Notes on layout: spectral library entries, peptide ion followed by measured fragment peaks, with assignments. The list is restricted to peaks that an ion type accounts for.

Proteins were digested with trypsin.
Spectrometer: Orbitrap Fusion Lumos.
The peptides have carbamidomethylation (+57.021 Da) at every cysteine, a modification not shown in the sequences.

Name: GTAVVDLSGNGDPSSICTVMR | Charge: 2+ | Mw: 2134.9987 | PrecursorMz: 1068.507
m/z (Th)	INTENSITY	label
141.066	2	b2-H2O
143.117	3	int(AV-CO)
171.113	2	int(AV)
175.119	5	y1
201.123	2	int(LS)
212.103	19	b3-H2O
230.113	5	b3
301.186	8	a4
306.159	3	y2
311.170	2	b4-H2O
314.171	3	int(VVD)
329.181	13	b4
385.209	3	int(AVVD)
400.254	2	a5
405.228	2	y3
410.242	1	b5-H2O
428.251	2	b5
506.277	3	y4
525.268	2	b6-H2O
543.279	1	b6
638.350	1	b7-H2O
666.306	8	y5
779.390	2	y6
866.418	2	y7
953.467	3	y8
1032.496	3	y9-H2O
1033.484	3	y9-NH3
1050.505	100	y9
1165.537	2	y10
1222.551	8	y11
1336.595	4	y12
1376.582	2	y13-NH3
1463.633	2	y14-NH3
1480.651	18	y14
1593.740	2	y15
1708.746	6	y16
Match probability: 0.99